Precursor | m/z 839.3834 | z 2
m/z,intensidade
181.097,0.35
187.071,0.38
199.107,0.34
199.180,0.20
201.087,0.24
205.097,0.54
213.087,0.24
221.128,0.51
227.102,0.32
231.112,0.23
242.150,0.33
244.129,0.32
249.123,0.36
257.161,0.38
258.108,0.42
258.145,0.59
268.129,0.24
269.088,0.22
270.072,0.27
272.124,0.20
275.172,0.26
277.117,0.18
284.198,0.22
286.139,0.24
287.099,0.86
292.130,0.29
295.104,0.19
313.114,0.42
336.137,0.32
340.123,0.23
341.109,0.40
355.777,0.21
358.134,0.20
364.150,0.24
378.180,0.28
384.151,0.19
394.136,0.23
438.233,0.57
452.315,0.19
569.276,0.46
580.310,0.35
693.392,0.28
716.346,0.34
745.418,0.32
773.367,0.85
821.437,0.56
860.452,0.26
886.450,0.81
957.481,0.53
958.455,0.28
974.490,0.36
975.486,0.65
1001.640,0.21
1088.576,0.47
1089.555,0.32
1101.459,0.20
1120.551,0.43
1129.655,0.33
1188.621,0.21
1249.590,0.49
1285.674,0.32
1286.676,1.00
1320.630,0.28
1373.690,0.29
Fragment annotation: 242.15: internal-AIG | 257.16: y2-H2O | 258.11: internal-DAA | 258.15: y2-NH3 | 269.09: b3-H2O | 270.07: b3-NH3 | 272.12: internal-AAE | 275.17: y2 | 287.10: b3 | 336.14: internal-GFM | 340.12: b4-H2O | 341.11: b4-NH3 | 358.13: b4 | 364.15: internal-AEY | 438.23: y3 | 569.28: y4 | 716.35: y5 | 773.37: y6 | 886.45: y7 | 957.48: y8 | 1120.55: y9 | 1249.59: y10 | 1320.63: y11
Peptide: GNDAAEYAIGFMYQK
Estimated probability: 0.99
Modified residues: none; Matched intensity: 42%; Cleavages seen: 11 of 14; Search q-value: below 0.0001; From protein: Sel1 repeat family protein (CT0958, Q8KDT6); Residues: 81-95; Protein's organism: Chlorobaculum tepidum; Neutral mass: 1676.752 Da; Stretches of unproven order: G1-D3, Q14-K15
Likely also present: FGVSPTINDELSAGLR (2+), giving 205.10: b2 | 745.42: y7 | 860.45: y8 | 974.49: y9 | 1188.62: y11 | 1285.67: y12

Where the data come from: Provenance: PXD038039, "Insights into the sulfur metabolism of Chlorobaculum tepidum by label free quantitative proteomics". Sample origin: Chlorobaculum tepidum TLS. The sample: material: whole cell lysate; time: 20 hours post incubation. Digestion protease: trypsin. Tandem mass spectra were obtained by HCD.